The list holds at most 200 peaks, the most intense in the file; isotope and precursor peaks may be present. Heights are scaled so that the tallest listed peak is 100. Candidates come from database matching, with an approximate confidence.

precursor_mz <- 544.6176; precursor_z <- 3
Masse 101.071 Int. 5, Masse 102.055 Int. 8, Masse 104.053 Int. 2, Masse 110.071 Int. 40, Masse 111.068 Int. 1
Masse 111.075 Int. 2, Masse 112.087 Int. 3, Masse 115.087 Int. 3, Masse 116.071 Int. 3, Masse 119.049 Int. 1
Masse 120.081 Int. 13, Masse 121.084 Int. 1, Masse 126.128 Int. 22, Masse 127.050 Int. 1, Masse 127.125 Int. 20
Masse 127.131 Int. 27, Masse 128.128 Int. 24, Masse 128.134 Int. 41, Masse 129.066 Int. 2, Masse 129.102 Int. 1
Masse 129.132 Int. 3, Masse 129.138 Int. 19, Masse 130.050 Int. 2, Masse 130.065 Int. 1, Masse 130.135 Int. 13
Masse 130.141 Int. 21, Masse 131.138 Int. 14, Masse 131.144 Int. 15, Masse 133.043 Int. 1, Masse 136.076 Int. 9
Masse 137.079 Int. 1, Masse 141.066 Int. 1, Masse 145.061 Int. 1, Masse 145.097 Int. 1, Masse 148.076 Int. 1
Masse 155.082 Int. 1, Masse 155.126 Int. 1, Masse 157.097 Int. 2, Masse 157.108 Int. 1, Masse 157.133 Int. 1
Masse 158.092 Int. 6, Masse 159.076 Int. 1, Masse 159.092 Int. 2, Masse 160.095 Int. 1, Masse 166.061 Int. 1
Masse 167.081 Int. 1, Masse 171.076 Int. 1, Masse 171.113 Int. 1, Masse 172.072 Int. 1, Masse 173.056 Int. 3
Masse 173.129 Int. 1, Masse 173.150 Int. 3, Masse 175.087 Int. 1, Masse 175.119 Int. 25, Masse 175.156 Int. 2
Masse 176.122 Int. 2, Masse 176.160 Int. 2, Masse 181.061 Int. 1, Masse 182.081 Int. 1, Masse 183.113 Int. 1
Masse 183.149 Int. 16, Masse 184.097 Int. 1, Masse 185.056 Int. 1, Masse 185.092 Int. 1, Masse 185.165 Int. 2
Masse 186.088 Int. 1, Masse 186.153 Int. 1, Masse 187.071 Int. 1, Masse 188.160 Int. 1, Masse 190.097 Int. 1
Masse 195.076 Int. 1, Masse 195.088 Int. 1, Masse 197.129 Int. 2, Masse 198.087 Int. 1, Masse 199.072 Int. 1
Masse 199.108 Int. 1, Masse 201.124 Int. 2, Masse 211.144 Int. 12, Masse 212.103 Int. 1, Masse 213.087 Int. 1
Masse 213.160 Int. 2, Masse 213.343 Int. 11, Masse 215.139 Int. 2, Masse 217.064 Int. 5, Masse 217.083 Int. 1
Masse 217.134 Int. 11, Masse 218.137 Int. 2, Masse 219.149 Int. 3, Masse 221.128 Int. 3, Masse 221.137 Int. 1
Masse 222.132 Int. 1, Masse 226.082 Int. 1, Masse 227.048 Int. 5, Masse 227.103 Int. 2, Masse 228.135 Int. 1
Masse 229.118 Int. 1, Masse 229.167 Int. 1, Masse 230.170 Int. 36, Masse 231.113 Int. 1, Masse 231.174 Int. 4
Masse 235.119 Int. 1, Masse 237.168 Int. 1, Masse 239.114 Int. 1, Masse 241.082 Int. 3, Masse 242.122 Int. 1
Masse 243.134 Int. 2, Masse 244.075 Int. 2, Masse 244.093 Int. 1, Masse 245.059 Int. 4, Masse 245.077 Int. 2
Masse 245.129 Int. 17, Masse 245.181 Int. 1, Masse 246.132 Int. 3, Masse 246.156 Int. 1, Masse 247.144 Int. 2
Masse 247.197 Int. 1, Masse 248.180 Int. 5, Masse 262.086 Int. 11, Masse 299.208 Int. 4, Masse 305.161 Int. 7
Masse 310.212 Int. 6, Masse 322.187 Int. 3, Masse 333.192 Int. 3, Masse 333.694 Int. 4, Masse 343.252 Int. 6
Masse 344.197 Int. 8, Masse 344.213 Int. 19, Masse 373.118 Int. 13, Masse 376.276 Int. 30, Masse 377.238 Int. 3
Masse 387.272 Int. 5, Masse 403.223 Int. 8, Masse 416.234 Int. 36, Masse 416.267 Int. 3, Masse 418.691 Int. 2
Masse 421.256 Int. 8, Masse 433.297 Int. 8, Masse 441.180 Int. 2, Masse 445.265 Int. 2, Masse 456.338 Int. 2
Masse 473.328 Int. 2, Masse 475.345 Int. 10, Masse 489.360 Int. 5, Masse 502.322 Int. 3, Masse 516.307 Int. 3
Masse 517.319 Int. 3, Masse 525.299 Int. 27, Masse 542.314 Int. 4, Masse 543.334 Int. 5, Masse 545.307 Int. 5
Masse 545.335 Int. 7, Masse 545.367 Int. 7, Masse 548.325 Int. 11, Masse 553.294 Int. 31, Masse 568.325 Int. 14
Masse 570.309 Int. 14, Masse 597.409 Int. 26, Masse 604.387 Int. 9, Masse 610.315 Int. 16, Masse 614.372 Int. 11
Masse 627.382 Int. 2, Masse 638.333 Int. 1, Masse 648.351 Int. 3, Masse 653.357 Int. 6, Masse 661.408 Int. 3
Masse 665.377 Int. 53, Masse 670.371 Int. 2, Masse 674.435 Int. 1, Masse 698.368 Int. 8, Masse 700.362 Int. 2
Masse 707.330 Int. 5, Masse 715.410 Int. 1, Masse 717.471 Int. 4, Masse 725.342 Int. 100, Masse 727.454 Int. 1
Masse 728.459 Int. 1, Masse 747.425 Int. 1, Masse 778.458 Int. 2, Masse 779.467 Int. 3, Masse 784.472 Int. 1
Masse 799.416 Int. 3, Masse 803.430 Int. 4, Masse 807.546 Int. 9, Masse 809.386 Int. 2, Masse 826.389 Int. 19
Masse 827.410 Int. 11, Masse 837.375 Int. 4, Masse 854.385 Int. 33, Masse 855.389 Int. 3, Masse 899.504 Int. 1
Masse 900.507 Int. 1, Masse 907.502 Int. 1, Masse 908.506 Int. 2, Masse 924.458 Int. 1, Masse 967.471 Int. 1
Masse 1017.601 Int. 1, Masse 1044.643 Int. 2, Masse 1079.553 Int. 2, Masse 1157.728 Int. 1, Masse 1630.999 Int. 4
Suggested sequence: [+229.1629]-ADHGDELPFVFR, 0.99
Formula: C72[13C]4H111N18[15N]O21
Matched intensity: 63%
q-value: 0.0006
Ions assigned: b5 at 725.342, y5 at 665.377, reporter ion at 128.134, immonium H at 110.071, b2 at 416.234, whole tag at 230.170, b6 at 854.385, b3 at 553.294, a3 at 525.299, reporter ion at 127.131, y1 at 175.119, reporter ion at 128.128, reporter ion at 126.128, reporter ion at 130.141, reporter ion at 127.125, a6 at 826.389, reporter ion at 129.138, PF internal at 245.129, b4 at 610.315, LP-CO internal at 183.149, reporter ion at 131.144, y4 at 568.325, reporter ion at 131.138, immonium F at 120.081, reporter ion at 130.135, LP internal at 211.144, PF-CO internal at 217.134, immonium E at 102.055, PFV internal at 344.197, y3 at 421.256, y2-NH3 at 305.161, y1-NH3 at 158.092, b5-H2O at 707.330, whole tag 13C at 231.174, GD internal at 173.056, y5-NH3 at 648.351, b6 13C at 855.389, FV-CO internal at 219.149, y5++ at 333.192, PF internal 13C at 246.132, reporter ion at 129.132, y2 at 322.187, immonium R-NH3 at 112.087, y6 at 778.458, FV internal at 247.144, b6-H2O++ at 418.691, y9 at 1079.553, EL internal at 243.134, immonium H 13C at 111.075, DE internal at 245.077, EL-CO internal at 215.139, y1 13C at 176.122, PF-CO internal 13C at 218.137, y7 at 907.502, immonium F 13C at 121.084, GD-CO internal at 145.061, b7 at 967.471, y1-H2O at 157.108, DE-CO internal at 217.083, HG internal at 195.088

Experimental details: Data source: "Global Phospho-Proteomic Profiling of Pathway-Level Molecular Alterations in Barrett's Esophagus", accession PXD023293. Derived from Homo sapiens. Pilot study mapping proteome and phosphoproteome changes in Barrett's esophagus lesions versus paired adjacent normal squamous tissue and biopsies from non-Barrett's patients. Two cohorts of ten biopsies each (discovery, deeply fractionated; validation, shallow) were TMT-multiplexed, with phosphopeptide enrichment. The sample: material: esophageal biopsy; multiplexed: Barrett's esophagus, paired adjacent normal and non-Barrett's control biopsies. enzyme=trypsin. Source instrument: Q Exactive HF-X. Processing: isotope clusters collapsed and converted to charge 1; other peaks left as measured.